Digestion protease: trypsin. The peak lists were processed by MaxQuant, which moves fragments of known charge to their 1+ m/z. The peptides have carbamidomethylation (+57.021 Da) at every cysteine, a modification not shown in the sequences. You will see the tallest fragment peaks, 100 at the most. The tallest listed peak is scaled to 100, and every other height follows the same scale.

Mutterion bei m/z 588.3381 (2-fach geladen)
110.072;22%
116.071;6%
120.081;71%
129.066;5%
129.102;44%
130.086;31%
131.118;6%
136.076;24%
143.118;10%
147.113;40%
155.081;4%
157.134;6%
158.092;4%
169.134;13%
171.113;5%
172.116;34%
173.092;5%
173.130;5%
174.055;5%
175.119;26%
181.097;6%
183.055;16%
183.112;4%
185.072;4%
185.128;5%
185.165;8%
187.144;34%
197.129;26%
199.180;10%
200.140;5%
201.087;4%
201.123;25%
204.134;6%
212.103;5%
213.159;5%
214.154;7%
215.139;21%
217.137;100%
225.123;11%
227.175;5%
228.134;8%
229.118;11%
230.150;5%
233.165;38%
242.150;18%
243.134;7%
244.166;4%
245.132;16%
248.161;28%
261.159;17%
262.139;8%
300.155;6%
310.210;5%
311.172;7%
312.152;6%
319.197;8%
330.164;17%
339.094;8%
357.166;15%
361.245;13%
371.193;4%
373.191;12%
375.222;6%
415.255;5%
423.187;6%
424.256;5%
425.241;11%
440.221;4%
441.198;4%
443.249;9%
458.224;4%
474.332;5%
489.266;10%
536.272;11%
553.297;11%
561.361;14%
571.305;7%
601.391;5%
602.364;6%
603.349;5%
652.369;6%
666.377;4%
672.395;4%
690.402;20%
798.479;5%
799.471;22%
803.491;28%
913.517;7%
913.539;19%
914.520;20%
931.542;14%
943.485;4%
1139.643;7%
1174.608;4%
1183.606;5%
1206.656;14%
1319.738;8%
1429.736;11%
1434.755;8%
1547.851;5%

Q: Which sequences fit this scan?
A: MLQLESLITK
Est. probability: 99%

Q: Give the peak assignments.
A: 129.10 y1-H2O, 130.09 y1-NH3, 147.11 y1, 217.14 a2, 230.15 y2-H2O, 245.13 b2, 248.16 y2, 330.16 int(LES), 361.25 y3, 371.19 int(QLE), 373.19 b3, 415.26 int(SLIT), 443.25 int(LESL), 458.22 int(QLES), 474.33 y4, 561.36 y5, 672.40 y6-H2O, 690.40 y6, 803.49 y7, 913.54 y8-H2O, 914.52 y8-NH3, 931.54 y8

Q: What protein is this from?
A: Midasin (LOC118265815, A0A9R0DP61, Spodoptera frugiperda), residues 4370 to 4379; the same sequence is also encoded elsewhere (other genes: 2).

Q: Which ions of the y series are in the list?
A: y1, y2, y3, y4, y5, y6, y7 and y8.

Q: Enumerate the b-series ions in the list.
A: b2 and b3.